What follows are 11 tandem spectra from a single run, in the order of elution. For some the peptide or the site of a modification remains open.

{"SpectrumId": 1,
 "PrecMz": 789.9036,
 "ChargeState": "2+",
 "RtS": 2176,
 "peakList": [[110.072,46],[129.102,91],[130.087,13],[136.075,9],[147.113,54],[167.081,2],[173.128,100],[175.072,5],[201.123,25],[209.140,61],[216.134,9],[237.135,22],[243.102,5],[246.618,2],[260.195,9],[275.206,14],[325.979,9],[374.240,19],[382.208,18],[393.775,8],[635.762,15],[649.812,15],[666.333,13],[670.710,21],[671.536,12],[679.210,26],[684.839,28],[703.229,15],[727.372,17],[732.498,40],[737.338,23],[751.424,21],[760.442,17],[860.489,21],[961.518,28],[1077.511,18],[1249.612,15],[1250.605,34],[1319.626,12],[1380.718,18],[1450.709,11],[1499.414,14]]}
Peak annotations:
y1	147.11
y2	260.20
y3	374.24
y12	1250.61
y14	1450.71
b2	216.13
b13	1319.63
y1-H2O	129.10
y1-NH3	130.09
Peptide: KSISSDQ[Deamidated]TTANANIK (tentative, 60%); or KSISSDQTTAN[Deamidated]ANIK (doubtful, 20%); or something unlisted (doubtful, 20%)

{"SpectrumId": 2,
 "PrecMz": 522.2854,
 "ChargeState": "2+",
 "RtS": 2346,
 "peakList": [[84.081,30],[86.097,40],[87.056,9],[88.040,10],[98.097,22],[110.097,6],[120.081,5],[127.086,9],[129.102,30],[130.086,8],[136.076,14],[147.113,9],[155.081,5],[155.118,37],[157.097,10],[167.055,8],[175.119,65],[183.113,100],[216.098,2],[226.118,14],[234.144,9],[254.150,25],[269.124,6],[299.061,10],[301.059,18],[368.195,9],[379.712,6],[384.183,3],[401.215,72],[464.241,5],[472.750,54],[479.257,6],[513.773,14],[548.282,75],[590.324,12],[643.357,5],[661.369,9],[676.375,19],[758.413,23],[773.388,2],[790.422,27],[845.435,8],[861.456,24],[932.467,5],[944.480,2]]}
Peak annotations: no ion series assigned
Peptide: unidentified

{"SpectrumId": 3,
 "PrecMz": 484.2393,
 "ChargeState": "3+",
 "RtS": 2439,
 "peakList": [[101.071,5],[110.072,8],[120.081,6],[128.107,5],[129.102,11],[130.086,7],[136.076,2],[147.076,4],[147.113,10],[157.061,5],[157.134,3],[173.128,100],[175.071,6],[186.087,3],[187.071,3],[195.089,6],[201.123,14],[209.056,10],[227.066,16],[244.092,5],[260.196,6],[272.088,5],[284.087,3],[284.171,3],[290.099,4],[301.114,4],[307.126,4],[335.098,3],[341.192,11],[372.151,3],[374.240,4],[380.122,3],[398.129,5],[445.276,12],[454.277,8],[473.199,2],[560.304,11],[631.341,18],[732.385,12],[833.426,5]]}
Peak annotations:
y1	147.11
y2	260.20
y3	374.24
y4	445.28
y5	560.30
y6	631.34
y7	732.39
y8	833.43
b2	201.12
y1-H2O	129.10
y1-NH3	130.09
a2	173.13
SS-CO internal	147.08
SS-H2O internal	157.06
SS internal	175.07
AN internal	186.09
AN[Deamidated] internal	187.07
DQ internal	244.09
SSD-H2O internal	272.09
SSD internal	290.10
N[Deamidated]AN internal	301.11
AN[Deamidated]AN internal	372.15
imm. Q	101.07
Peptide: SISSDQTTAN[Deamidated]ANIK (confident, 99%)
Modifications: deamidation on N10 | Precursor error: +0.9 ppm | Matched intensity: 72% | Order not shown by the fragments: S1-I2, S3-Q6

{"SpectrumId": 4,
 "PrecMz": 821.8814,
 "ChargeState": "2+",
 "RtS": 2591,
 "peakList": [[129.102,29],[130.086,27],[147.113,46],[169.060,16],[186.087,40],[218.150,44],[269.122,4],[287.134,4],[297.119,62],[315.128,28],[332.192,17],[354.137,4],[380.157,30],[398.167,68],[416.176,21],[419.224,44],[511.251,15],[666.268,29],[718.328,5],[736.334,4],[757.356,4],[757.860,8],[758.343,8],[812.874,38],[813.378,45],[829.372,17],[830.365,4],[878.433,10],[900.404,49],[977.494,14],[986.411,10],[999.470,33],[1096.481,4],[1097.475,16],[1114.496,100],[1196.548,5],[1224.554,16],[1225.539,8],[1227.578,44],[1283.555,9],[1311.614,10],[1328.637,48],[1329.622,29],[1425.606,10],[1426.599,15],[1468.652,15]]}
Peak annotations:
y1	147.11
y2	218.15
y3	332.19
y4	419.22
y8	829.37
y9	900.40
y10	999.47
y11	1114.50
y12	1227.58
y13	1328.64
y15 2+	757.36
b3	315.13
b4	416.18
b14	1425.61
y1-H2O	129.10
y1-NH3	130.09
y11-H2O	1096.48
y11-NH3	1097.48
y13-NH3	1311.61
b2-H2O	169.06
b3-H2O	297.12
b4-H2O	398.17
b5-H2O	511.25
a3	287.13
precursor-H2O 2+	812.87
GQ internal	186.09
precursor-H2O 2+ isotope	813.38
b14 isotope	1426.60
Peptide: EGQTIDVAATSESNAK + a sodium ion in place of a proton (+21.982 Da) (site open) (fairly confident, 90%)

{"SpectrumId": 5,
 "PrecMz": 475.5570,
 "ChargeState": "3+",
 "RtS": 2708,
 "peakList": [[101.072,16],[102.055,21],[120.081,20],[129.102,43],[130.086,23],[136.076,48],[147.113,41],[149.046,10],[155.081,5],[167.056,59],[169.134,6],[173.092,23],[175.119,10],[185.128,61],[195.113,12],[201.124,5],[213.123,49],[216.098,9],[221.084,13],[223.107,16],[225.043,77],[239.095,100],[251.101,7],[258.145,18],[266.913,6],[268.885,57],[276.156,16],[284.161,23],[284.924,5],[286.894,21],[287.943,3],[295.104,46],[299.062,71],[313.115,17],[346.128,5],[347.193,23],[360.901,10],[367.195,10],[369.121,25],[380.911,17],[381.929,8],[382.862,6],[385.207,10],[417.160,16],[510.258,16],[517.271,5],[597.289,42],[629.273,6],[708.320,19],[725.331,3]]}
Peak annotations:
y1	147.11
y2	276.16
y3	347.19
y4	510.26
y5	597.29
b2	213.12
b3	284.16
b4	385.21
b6	629.27
y1-H2O	129.10
y1-NH3	130.09
y2-H2O	258.15
y6-NH3	708.32
b2-H2O	195.11
b4-H2O	367.20
a2	185.13
ATED internal	417.16
imm. Q	101.07
imm. E	102.06
imm. Y	136.08
Peptide: [Acetyl]-AVATEDAQSYAEK (fairly confident, 85%); or something unlisted (doubtful, 15%)
Modifications: acetylation on the N-terminus | Precursor error: +1.7 ppm | Matched intensity: 44% | Order not shown by the fragments: A1-V2, E5-D6, A7-Q8

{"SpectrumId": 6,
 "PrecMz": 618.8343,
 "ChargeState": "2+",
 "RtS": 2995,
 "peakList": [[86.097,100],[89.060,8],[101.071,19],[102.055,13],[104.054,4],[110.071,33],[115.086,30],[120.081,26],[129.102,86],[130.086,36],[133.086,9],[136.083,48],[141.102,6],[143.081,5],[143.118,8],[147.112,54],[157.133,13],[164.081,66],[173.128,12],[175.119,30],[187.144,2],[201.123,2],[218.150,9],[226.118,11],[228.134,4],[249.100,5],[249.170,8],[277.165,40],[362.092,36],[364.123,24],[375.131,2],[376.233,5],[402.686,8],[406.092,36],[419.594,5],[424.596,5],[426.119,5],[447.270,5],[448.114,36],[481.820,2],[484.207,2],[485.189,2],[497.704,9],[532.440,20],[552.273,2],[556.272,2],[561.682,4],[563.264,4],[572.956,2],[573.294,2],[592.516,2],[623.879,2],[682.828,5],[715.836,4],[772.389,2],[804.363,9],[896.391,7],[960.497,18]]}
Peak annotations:
y1	147.11
y2	218.15
y5	563.26
y9	960.50
b1	164.08
b2	277.17
b3	376.23
b4	447.27
y1-H2O	129.10
y1-NH3	130.09
y2-NH3	201.12
a2	249.17
imm. L/I	86.10
imm. Q	101.07
imm. E	102.06
imm. H	110.07
Peptide: [Delta:H(2)C(2)]-HLVAVQTEDAK (fairly confident, 85%); or something unlisted (doubtful, 15%)
Modifications: an acetaldehyde adduct on the N-terminus | Precursor error: +2.5 ppm | Matched intensity: 52% | Order not shown by the fragments: V5-Q6, T7-D9

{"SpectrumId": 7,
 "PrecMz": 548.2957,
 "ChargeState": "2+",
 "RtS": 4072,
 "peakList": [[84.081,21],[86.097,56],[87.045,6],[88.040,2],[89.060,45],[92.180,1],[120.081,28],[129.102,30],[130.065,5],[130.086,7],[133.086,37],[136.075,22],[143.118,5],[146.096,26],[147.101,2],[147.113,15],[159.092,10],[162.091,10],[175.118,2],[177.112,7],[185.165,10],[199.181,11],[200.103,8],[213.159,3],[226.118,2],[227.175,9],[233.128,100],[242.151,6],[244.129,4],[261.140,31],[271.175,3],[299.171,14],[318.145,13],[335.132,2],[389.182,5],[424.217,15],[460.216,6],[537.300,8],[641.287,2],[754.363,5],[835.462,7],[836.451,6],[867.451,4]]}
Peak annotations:
y1	147.11
y3	424.22
y4	537.30
y8	835.46
b3	318.15
b4	389.18
b5	460.22
y1-H2O	129.10
y1-NH3	130.09
y2-NH3	244.13
a2	233.13
VI-CO internal	185.17
GAA internal	200.10
VI internal	213.16
AAV internal	242.15
GAAV internal	299.17
imm. K-NH3	84.08
imm. L/I	86.10
imm. F	120.08
imm. Y	136.08
Peptide: [Delta:H(2)C(2)]-SFGAAVIYNK (fairly confident, 90%)
Modifications: an acetaldehyde adduct on the N-terminus | Precursor error: +0.7 ppm | Matched intensity: 62% | Order not shown by the fragments: S1-F2, Y8-N9

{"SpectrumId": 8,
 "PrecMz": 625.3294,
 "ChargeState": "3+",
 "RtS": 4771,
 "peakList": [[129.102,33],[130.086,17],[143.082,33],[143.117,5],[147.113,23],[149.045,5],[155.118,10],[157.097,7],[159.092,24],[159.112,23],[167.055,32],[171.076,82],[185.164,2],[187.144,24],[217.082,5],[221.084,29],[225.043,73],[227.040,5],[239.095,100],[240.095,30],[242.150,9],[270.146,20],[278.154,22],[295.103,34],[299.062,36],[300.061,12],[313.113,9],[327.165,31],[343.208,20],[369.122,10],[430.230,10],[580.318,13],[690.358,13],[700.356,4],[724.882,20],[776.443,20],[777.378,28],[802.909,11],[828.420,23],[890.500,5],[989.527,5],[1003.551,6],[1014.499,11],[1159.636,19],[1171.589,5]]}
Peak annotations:
y1	147.11
y2	278.15
y8	1003.55
y10	1159.64
y10 2+	580.32
y13 2+	724.88
y15 2+	802.91
b2	171.08
b3	270.15
b4	327.17
y1-H2O	129.10
y1-NH3	130.09
a2	143.08
a3	242.15
Peptide: [Delta:H(2)C(2)]-SGVGVASMGVMRPELVMK (tentative, 40%); or something unlisted (tentative, 60%)

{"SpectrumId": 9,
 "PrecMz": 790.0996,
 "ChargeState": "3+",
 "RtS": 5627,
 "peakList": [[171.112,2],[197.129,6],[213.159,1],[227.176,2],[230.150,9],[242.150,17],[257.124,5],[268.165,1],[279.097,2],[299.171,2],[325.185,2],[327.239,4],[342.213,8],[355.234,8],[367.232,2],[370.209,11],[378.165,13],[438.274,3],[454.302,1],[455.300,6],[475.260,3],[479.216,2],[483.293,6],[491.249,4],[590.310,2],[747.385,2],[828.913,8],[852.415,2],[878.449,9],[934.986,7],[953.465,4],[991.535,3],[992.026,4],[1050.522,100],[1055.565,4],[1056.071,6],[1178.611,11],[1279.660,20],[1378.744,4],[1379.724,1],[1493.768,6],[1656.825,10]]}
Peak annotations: no ion series assigned
Peptide: no confident match

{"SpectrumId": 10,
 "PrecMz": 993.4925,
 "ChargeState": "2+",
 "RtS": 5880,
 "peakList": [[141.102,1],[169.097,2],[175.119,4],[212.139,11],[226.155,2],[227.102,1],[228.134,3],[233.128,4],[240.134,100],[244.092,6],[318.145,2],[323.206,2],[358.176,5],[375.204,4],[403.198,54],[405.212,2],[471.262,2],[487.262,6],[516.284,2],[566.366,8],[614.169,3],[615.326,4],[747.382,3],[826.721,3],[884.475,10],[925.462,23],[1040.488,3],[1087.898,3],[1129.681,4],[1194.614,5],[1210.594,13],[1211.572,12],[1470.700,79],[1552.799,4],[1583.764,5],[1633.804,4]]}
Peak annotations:
y1	175.12
y5	487.26
y6	615.33
y8	925.46
y9	1040.49
y11	1210.59
y13	1470.70
y14	1583.76
b2	240.13
b3	403.20
b4	516.28
a2	212.14
a3	375.20
PYG internal	318.15
Peptide: [Delta:H(2)C(2)]-VNYLPYGIDYFQGPTGR (fairly confident, 85%); or something unlisted (doubtful, 15%)
Modifications: an acetaldehyde adduct on the N-terminus | Precursor error: +1.1 ppm | Matched intensity: 77% | Order not shown by the fragments: V1-N2, P5-Y6, G7-I8, Y10-F11, G13-G16

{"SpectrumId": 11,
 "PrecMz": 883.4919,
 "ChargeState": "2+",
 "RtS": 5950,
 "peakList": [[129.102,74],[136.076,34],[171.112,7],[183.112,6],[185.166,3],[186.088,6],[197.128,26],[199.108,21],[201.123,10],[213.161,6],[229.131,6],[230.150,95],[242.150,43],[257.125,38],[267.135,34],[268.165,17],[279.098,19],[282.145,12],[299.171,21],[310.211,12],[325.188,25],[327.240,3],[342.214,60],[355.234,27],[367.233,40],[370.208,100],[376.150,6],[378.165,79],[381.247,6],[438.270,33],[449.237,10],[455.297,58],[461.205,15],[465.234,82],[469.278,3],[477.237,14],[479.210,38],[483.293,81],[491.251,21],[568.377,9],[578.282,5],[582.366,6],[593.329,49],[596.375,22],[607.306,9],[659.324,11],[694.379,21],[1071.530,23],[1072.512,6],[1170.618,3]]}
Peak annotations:
y2	267.14
y4	465.23
y5	593.33
y6	694.38
y9	1071.53
b3	242.15
b4	299.17
b5	370.21
b6	483.29
b7	596.38
a5	342.21
a6	455.30
a7	568.38
LGAL internal	355.23
VYD internal	378.17
VYDV internal	477.24
YDVT internal	479.21
LVYD internal	491.25
imm. Y	136.08
Peptide: GALGALLVYDVTKPTTF (confident, 99%)
Modifications: none | Precursor error: +1.7 ppm | Matched intensity: 60% | Order not shown by the fragments: G1-L3, Y9-V11, P14-T15, T16-F17

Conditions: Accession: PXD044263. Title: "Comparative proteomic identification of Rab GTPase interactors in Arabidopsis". Sampled organism(s): Arabidopsis thaliana. Recorded for this sample: strain: Col-0; material: roots; treatment: naphthyl acetic acid; dose: 5 µM; time: 3 days after treatment (17 days growth); medium: 0.3x Murashige and Skoog, 1% sucrose, liquid; extract: anti-GFP co-immunoprecipitation of crosslinked microsomes. Enzyme used for proteolysis: trypsin. Measurements were performed with Q Exactive as the instrument.